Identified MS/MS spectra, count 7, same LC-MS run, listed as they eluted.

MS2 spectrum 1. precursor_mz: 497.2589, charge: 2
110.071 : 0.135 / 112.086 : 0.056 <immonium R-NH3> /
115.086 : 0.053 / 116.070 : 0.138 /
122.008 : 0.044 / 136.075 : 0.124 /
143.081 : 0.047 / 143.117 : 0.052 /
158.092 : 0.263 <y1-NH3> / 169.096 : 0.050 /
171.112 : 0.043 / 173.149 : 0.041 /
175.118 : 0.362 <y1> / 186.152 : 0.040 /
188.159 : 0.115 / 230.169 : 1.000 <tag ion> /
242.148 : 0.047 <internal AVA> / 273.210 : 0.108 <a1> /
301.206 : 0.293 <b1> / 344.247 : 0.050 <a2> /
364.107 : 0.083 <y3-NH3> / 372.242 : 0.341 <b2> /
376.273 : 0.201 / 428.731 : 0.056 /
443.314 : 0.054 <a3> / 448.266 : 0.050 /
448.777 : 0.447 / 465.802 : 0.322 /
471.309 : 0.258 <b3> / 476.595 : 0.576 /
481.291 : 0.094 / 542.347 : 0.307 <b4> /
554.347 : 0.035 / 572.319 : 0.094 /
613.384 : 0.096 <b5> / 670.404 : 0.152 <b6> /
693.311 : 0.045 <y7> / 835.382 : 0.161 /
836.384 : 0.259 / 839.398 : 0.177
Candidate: (tmt)-AAVAAGC(mmts)R
Est. probability: 99%
Bonds covered: 7 of 7 | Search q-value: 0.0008 | Residues the ladder does not order: none

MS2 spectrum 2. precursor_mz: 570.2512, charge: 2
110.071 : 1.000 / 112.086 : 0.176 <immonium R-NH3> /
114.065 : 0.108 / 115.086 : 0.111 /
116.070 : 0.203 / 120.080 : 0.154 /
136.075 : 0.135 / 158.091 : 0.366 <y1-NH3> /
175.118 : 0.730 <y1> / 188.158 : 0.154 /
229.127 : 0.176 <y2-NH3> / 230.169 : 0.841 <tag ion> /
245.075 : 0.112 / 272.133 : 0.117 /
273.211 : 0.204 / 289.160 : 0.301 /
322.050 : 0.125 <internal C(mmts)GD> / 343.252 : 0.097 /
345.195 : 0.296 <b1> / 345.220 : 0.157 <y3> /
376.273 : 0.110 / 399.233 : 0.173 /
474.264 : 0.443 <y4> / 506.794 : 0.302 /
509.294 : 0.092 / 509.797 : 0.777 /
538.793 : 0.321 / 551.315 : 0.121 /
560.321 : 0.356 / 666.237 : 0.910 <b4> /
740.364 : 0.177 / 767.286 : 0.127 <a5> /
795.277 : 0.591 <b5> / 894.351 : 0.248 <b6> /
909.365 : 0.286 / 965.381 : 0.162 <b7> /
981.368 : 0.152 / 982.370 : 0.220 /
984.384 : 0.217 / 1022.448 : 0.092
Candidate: (tmt)-DC(mmts)GDEVAR
Est. probability: 99%
Bonds covered: 5 of 7 | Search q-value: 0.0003 | Organism: Rattus norvegicus | Residues the ladder does not order: C2-D4

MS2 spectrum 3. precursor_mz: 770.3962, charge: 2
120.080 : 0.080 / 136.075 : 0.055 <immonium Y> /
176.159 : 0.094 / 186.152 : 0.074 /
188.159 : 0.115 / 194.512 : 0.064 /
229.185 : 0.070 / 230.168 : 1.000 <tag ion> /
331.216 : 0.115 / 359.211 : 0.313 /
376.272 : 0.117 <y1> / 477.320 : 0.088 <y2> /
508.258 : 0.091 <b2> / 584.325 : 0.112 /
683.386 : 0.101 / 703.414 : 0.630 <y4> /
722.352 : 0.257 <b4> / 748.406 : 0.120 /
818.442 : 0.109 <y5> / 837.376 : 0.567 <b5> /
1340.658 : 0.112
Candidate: (tmt)-YDVDDPETK(tmt)
Est. probability: 99%
Bonds covered: 5 of 8 | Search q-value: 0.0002 | Organism: Rattus norvegicus | Residues the ladder does not order: Y1-D2, V3-D4, P6-E7

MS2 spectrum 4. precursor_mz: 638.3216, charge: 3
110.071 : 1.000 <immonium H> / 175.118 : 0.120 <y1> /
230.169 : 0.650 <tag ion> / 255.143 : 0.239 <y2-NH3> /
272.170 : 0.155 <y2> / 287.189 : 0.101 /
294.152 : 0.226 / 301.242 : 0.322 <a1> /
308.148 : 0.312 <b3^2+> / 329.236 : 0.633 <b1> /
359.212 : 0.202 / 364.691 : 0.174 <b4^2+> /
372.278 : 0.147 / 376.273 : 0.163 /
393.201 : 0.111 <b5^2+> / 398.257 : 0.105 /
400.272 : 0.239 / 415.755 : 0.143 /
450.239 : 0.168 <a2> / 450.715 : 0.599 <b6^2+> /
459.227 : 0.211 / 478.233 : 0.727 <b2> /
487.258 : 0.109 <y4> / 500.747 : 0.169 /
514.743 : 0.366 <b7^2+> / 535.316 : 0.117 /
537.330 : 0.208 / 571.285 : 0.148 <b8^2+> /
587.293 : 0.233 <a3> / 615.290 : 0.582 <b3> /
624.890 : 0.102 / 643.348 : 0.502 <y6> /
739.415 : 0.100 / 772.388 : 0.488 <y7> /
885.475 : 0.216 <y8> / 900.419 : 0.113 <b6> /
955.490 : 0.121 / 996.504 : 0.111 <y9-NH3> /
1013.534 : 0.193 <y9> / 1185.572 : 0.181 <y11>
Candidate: (tmt)-VC(mmts)HLGDQLEGVNTPR
Est. probability: 99%
Bonds covered: 12 of 14 | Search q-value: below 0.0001 | Residues the ladder does not order: G10-V11, N12-T13

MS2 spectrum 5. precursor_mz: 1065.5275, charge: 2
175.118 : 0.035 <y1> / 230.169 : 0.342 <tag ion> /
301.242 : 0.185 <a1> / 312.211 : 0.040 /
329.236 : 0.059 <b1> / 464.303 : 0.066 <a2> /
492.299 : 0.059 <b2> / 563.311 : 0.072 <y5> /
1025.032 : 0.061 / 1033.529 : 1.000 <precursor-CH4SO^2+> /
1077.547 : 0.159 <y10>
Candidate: (tmt)-VYM(ox)LEGDTQVADVTTSR
Est. probability: 90%
Bonds covered: 5 of 16 | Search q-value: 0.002 | Organism: Rattus norvegicus | Residues the ladder does not order: M3-D7, T8-D12, V13-S16

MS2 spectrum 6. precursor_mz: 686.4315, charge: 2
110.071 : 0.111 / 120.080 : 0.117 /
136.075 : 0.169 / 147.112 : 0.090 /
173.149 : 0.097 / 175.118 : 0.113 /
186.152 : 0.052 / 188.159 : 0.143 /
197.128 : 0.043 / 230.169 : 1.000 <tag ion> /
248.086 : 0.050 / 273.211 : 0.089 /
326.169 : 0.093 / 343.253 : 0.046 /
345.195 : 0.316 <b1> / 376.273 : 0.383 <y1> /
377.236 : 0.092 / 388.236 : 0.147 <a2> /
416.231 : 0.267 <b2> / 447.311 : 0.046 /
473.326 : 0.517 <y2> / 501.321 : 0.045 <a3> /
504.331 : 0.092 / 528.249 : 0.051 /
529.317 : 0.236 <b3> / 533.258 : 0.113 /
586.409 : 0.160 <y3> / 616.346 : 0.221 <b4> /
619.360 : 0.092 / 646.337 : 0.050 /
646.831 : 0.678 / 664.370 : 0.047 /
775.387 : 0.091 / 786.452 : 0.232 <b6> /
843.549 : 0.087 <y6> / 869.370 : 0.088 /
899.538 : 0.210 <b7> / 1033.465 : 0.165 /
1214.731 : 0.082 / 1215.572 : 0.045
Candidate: (tmt)-DALSAVLPK(tmt)
Est. probability: 99%
Bonds covered: 7 of 8 | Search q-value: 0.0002 | Residues the ladder does not order: A5-V6

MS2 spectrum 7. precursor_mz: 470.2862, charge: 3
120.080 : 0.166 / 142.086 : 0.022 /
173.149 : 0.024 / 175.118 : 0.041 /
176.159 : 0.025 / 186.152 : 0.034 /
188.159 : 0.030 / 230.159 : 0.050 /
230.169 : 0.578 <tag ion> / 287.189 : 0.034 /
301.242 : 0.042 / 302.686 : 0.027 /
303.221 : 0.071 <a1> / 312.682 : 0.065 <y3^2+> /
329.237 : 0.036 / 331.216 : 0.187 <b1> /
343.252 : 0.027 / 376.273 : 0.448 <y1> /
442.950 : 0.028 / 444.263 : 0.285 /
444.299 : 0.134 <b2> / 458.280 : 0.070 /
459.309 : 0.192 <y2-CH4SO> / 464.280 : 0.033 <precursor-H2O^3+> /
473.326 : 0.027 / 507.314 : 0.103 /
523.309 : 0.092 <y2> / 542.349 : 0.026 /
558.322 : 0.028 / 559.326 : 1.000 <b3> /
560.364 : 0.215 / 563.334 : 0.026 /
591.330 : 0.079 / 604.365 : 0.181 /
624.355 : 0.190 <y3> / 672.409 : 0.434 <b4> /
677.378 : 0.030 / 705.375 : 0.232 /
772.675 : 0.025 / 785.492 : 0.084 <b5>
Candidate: (tmt)-TLDLLTM(ox)K(tmt)
Est. probability: 99%
Bonds covered: 7 of 7 | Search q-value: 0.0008 | Residues the ladder does not order: none

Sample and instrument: Species in the dataset: Mus musculus and Rattus norvegicus. Enzyme: trypsin. The mass spectrometer was Q Exactive HF.